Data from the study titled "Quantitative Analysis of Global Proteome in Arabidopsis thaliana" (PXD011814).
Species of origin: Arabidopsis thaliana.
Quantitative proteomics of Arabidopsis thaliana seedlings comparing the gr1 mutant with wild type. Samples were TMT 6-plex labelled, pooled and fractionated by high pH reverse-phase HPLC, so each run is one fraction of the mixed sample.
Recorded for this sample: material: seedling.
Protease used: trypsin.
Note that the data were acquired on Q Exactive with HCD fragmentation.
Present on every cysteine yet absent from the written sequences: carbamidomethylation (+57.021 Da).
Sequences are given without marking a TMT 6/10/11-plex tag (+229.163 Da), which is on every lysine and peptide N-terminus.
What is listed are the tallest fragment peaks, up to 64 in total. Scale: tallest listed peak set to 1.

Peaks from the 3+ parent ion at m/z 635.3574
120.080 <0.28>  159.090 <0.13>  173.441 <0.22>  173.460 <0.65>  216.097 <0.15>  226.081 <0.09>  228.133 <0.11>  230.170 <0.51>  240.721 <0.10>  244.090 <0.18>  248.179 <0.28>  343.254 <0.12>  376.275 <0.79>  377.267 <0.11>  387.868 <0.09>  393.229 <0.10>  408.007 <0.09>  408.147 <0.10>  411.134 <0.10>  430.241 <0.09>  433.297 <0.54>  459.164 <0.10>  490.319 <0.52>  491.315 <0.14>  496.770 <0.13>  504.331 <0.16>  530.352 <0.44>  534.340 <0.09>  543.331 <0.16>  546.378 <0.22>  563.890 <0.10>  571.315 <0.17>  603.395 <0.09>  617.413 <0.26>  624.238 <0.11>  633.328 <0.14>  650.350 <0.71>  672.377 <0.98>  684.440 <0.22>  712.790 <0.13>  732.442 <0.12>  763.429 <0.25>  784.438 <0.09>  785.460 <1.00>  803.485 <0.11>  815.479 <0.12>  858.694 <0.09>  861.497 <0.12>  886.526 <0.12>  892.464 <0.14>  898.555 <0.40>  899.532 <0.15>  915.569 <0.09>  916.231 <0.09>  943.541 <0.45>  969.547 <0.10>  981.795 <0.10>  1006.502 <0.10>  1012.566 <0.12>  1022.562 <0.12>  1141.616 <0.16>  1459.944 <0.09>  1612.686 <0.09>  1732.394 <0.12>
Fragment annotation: y1 (376.275) | y2 (490.319) | y3 (650.350) | y4 (763.429) | y5 (892.464) | y6 (1006.502) | b3 (543.331) | b4 (672.377) | b5 (785.460) | b6 (898.555) | b8 (1141.616) | y3-NH3 (633.328) | intact tag (230.170)
Possible peptides:
- EALELLNELCNK: 0.99
PTMs: only the fixed ones
Formula: C77[13C]8H144N18[15N]2O26S
Matched intensity: 42%
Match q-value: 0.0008
Order not fixed by the main ion series: E1-L3